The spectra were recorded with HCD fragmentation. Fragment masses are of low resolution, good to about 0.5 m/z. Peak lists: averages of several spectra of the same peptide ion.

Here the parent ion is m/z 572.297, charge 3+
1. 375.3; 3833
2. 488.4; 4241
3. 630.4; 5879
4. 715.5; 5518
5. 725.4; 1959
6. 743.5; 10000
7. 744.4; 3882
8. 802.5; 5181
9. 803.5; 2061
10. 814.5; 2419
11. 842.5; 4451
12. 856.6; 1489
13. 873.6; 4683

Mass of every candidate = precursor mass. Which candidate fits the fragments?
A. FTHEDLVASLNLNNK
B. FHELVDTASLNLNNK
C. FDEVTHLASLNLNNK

A, FTHEDLVASLNLNNK. b and y ion matches: 8 for A, 6 for B and 6 for C.

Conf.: 99%
Interpreted peaks: 375.3: y3, 488.4: y4, 630.4: b5, 715.5: y6, 743.5: b6, 744.4: b6 M+1, 802.5: y7, 803.5: y7 M+1, 814.5: a7, 842.5: b7, 856.6: y8-NH3, 873.6: y8